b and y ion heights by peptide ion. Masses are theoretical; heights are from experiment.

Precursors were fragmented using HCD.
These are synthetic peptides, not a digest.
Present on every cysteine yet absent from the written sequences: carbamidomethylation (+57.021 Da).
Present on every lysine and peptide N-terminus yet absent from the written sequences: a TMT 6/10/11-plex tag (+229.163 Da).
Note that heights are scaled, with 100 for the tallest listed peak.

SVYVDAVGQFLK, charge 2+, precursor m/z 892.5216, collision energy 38
• 317.202 → 91 b1,
• 376.276 → 100 y1,
• 416.271 → 83 b2,
• 489.360 → 37 y2,
• 579.334 → 65 b3,
• 636.428 → 26 y3,
• 678.402 → 25 b4,
• 764.487 → 8 y4,
• 793.429 → 72 b5,
• 821.508 → 44 y5,
• 864.466 → 37 b6,
• 920.577 → 13 y6,
• 963.535 → 18 b7,
• 991.614 → 23 y7,
• 1020.556 → 7 b8,
• 1106.641 → 15 y8,
• 1148.615 → 10 b9,
• 1205.709 → 7 y9,
• 1295.683 → 5 b10,
• 1368.772 → 6 y10,
• 1408.767 → 2 b11,
• 1467.841 → 2 y11

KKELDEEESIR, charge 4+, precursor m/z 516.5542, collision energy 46
• 175.119 → 100 y1,
• 288.203 → 8 y2,
• 294.218 → 4 b1^2,
• 315.567 → 4 b2^3,
• 358.581 → 23 b3^3,
• 375.235 → 34 y3,
• 396.276 → 6 b4^3,
• 434.618 → 58 b5^3,
• 477.632 → 20 b6^3,
• 504.278 → 23 y4,
• 520.646 → 17 b7^3,
• 537.368 → 10 b3^2,
• 563.661 → 6 b8^3,
• 587.428 → 3 b1,
• 633.320 → 15 y5,
• 651.423 → 21 b5^2,
• 715.945 → 8 b6^2,
• 738.891 → 2 y10^2,
• 762.363 → 36 y6,
• 780.466 → 7 b7^2,
• 844.987 → 3 b8^2,
• 877.390 → 10 y7,
• 990.474 → 8 y8,
• 1119.516 → 5 y9

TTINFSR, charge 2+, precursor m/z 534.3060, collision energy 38
• 175.119 → 68 y1,
• 262.151 → 7 y2,
• 331.218 → 19 b1,
• 409.219 → 5 y3,
• 432.266 → 44 b2,
• 523.262 → 12 y4,
• 545.350 → 40 b3,
• 636.346 → 12 y5,
• 659.393 → 100 b4,
• 737.394 → 28 y6,
• 806.461 → 36 b5,
• 893.493 → 26 b6

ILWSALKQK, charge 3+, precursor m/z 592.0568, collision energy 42
• 343.254 → 100 b1,
• 376.276 → 62 y1,
• 431.300 → 33 y3^2,
• 456.338 → 71 b2,
• 487.842 → 12 y4^2,
• 504.334 → 42 y2,
• 566.876 → 29 y6^2,
• 635.918 → 17 b7^2,
• 642.418 → 25 b3,
• 659.916 → 38 y7^2,
• 699.947 → 8 b8^2,
• 716.458 → 50 y8^2,
• 729.450 → 21 b4,
• 800.487 → 25 b5,
• 861.592 → 17 y3,
• 913.571 → 12 b6,
• 1045.713 → 8 y5,
• 1132.745 → 17 y6,
• 1318.825 → 4 y7

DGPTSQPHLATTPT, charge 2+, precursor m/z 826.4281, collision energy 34
• 217.118 → 17 y2,
• 318.166 → 4 y3,
• 345.197 → 11 b1,
• 402.219 → 4 b2,
• 525.264 → 100 b8^2,
• 581.806 → 39 b9^2,
• 600.319 → 10 b4,
• 603.335 → 4 y6,
• 617.325 → 36 b10^2,
• 667.849 → 7 b11^2,
• 687.351 → 13 b5,
• 718.373 → 4 b12^2,
• 766.899 → 2 b13^2,
• 815.410 → 66 b6,
• 912.462 → 2 b7,
• 1049.521 → 7 b8,
• 1162.605 → 2 b9,
• 1233.642 → 1 b10,
• 1334.690 → 1 b11

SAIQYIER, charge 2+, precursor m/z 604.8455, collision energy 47
• 175.119 → 100 y1,
• 304.162 → 12 y2,
• 317.202 → 32 b1,
• 388.239 → 80 b2,
• 417.246 → 6 y3,
• 501.323 → 81 b3,
• 580.309 → 6 y4,
• 629.382 → 80 b4,
• 708.367 → 5 y5,
• 792.445 → 13 b5,
• 821.452 → 3 y6,
• 892.489 → 4 y7

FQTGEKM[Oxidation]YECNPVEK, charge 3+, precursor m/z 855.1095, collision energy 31
• 351.223 → 8 y4^2,
• 376.276 → 62 y1,
• 377.239 → 23 b1,
• 505.318 → 44 y2,
• 575.337 → 18 b6^2,
• 604.387 → 10 y3,
• 606.345 → 13 b3,
• 648.855 → 15 b7^2,
• 663.366 → 8 b4,
• 701.440 → 100 y4,
• 730.386 → 13 b8^2,
• 792.409 → 26 b5,
• 794.908 → 33 b9^2,
• 815.482 → 26 y5,
• 874.923 → 26 b10^2,
• 886.460 → 21 y10^2,
• 931.945 → 69 b11^2,
• 975.513 → 38 y6,
• 979.492 → 13 y12^2,
• 980.471 → 8 b12^2,
• 1030.016 → 26 y13^2,
• 1094.045 → 15 y14^2,
• 1094.526 → 31 b14^2,
• 1104.556 → 18 y7,
• 1267.619 → 15 y8,
• 1414.654 → 5 y9

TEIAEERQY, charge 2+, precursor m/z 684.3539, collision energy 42
• 182.081 → 12 y1,
• 310.140 → 7 y2,
• 331.218 → 29 b1,
• 460.260 → 100 b2,
• 466.241 → 28 y3,
• 529.788 → 16 b7^2,
• 573.345 → 59 b3,
• 593.817 → 2 b8^2,
• 595.283 → 35 y4,
• 644.382 → 51 b4,
• 724.326 → 3 y5,
• 773.424 → 39 b5,
• 795.363 → 9 y6,
• 902.467 → 16 b6,
• 908.447 → 12 y7,
• 1037.490 → 6 y8

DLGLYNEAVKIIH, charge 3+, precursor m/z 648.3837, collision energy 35
• 156.077 → 93 y1,
• 269.161 → 28 y2,
• 345.197 → 10 b1,
• 370.255 → 6 y4^2,
• 382.245 → 9 y3,
• 419.789 → 6 y5^2,
• 455.308 → 5 y6^2,
• 458.281 → 8 b2,
• 515.303 → 21 b3,
• 628.387 → 81 b4,
• 739.503 → 17 y4,
• 781.453 → 100 b10^2,
• 791.450 → 45 b5,
• 837.995 → 79 b11^2,
• 894.537 → 40 b12^2,
• 905.493 → 19 b6,
• 909.608 → 9 y6,
• 1034.536 → 10 b7,
• 1038.651 → 4 y7,
• 1105.573 → 11 b8,
• 1152.694 → 4 y8,
• 1204.641 → 4 b9